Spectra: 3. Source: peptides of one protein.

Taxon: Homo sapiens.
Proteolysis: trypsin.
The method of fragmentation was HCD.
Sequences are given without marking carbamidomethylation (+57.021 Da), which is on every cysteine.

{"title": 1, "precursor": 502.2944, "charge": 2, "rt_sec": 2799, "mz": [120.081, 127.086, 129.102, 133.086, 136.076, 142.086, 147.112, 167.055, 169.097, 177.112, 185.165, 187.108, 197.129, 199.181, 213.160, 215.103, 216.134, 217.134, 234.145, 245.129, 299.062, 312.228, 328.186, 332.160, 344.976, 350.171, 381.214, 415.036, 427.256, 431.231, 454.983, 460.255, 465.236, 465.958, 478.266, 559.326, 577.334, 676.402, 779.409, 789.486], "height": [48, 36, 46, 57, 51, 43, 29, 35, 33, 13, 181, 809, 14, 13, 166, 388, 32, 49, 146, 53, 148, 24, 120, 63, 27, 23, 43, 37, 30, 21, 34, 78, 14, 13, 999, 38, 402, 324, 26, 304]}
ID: DVIVVPFSK
Conf.: 99%
Ion assignments:
immonium F 120.081
y1-H2O 129.102
y1 147.112
int(VI-CO) 185.165
a2 187.108
int(VP) 197.129
int(VI) 213.160
b2 215.103
y2-H2O 216.134
int(PF-CO) 217.134
y2 234.145
int(PF) 245.129
int(VIV) 312.228
b3 328.186
int(PFS) 332.160
y3 381.214
b4 427.256
int(VPFS) 431.231
y4-H2O 460.255
y4 478.266
y5-H2O 559.326
y5 577.334
y6 676.402
y7 789.486

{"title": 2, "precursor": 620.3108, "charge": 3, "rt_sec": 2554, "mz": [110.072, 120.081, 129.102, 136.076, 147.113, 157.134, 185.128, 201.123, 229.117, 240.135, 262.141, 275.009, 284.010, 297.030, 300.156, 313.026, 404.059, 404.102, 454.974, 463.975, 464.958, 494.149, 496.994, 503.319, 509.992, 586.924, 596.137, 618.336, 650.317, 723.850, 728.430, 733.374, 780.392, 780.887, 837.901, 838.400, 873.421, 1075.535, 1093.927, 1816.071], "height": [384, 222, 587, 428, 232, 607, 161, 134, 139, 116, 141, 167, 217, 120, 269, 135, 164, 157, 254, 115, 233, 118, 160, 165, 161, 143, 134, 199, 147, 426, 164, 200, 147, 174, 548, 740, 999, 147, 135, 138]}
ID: IADLFSHNEVDDLKDK
Conf.: 99%
Ion assignments:
immonium H 110.072
immonium F 120.081
y1-H2O 129.102
y1 147.113
a2 157.134
b2 185.128
int(DL-CO) 201.123
int(DL) 229.117
y2 262.141
b3 300.156
y4 503.319
y5 618.336
y11^2 650.317
y12^2 723.850
y6 733.374
y13^2 780.392
y14^2 837.901
y14^2 M+1 838.400
y15^2 873.421
y9 1075.535

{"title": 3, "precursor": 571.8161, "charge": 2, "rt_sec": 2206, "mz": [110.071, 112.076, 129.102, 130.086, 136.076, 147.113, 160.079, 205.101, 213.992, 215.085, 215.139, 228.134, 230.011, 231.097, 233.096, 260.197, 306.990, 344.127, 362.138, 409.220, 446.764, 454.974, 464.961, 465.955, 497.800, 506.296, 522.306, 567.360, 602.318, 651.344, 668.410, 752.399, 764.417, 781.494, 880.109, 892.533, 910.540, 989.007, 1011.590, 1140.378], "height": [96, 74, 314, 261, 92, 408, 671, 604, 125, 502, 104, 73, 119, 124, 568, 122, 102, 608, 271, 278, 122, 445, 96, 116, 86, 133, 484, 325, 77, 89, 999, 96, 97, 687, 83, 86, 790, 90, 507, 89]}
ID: MTEITGHLIK
Conf.: 99%
Ion assignments:
immonium H 110.071
y1-H2O 129.102
y1-NH3 130.086
y1 147.113
a2 205.101
b2-H2O 215.085
int(IT) 215.139
int(TE) 231.097
b2 233.096
y2 260.197
b3-H2O 344.127
b3 362.138
int(ITGH) 409.220
y8-H2O^2 446.764
y9^2 506.296
y5 567.360
y6 668.410
y7 781.494
y8-H2O 892.533
y8 910.540
y9 1011.590

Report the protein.
SANT and BTB domain regulator of class switch recombination (SANBR, Q6NSI8).

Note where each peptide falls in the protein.
IADLFSHNEVDDLKDK (276-291), DVIVVPFSK (492-500), MTEITGHLIK (651-660).

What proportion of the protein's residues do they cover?
Coverage: 35 of 718 residues, 5%.